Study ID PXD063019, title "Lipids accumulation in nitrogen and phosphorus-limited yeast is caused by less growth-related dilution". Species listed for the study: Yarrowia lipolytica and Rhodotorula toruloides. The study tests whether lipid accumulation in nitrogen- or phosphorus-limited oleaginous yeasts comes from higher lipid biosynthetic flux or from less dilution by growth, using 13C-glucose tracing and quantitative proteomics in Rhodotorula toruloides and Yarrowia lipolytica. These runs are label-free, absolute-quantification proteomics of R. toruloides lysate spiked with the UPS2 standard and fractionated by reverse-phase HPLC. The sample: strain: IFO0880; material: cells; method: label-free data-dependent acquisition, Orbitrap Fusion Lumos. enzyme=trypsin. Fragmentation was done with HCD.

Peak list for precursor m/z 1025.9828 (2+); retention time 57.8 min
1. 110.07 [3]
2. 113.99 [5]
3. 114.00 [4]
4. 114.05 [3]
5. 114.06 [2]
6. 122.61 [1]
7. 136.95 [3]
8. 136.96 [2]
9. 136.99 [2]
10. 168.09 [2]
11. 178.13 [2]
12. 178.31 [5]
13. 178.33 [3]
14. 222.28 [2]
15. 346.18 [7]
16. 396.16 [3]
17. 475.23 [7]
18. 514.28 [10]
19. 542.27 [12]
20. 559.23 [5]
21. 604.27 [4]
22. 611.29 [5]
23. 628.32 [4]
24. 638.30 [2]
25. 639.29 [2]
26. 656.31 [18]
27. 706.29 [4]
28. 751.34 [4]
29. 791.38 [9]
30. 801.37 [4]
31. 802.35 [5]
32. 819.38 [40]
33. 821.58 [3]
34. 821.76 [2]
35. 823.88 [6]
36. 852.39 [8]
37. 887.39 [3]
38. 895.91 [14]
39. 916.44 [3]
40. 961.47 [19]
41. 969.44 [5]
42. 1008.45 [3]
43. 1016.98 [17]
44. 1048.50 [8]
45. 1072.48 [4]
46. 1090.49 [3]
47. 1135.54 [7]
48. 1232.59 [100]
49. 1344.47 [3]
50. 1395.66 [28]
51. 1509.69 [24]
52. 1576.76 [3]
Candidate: LFSGHNYPSSPLFEEGNR, probability 99%
Modifications: none | Chemical formula: C92H131N25O29 | Precursor mass error: -1.7 ppm | Explained intensity: 86% | Bonds covered: 14 of 17 | Protein match: Putative Metallo-beta-lactamase domain protein (FGENESH: predicted gene_4.51, A0A0K3C9J1) | Protein positions: 238-255 | Organism: Rhodotorula toruloides | Precursor neutral mass: 2049.951 Da
Peak annotations:
1. 110.07 [3] = Imm-H
2. 113.99 [5] = unknown
3. 114.00 [4] = unknown
4. 114.05 [3] = unknown
5. 114.06 [2] = unknown
6. 122.61 [1] = unknown
7. 136.95 [3] = unknown
8. 136.96 [2] = unknown
9. 136.99 [2] = unknown
10. 168.09 [2] = unknown
11. 178.13 [2] = unknown
12. 178.31 [5] = unknown
13. 178.33 [3] = unknown
14. 222.28 [2] = unknown
15. 346.18 [7] = y3
16. 396.16 [3] = int. SGHN
17. 475.23 [7] = y4
18. 514.28 [10] = a5
19. 542.27 [12] = b5
20. 559.23 [5] = unknown
21. 604.27 [4] = y5
22. 611.29 [5] = unknown
23. 628.32 [4] = a6
24. 638.30 [2] = b6-H2O
25. 639.29 [2] = b6-NH3
26. 656.31 [18] = b6
27. 706.29 [4] = unknown
28. 751.34 [4] = y6
29. 791.38 [9] = a7
30. 801.37 [4] = b7-H2O
31. 802.35 [5] = b7-NH3
32. 819.38 [40] = b7
33. 821.58 [3] = unknown
34. 821.76 [2] = unknown
35. 823.88 [6] = y14++
36. 852.39 [8] = y15++
37. 887.39 [3] = y16-NH3++
38. 895.91 [14] = y16++
39. 916.44 [3] = b8
40. 961.47 [19] = y8
41. 969.44 [5] = y17++
42. 1008.45 [3] = unknown
43. 1016.98 [17] = precursor-H2O++
44. 1048.50 [8] = y9
45. 1072.48 [4] = b10-H2O
46. 1090.49 [3] = b10
47. 1135.54 [7] = y10
48. 1232.59 [100] = y11
49. 1344.47 [3] = unknown
50. 1395.66 [28] = y12
51. 1509.69 [24] = y13
52. 1576.76 [3] = unknown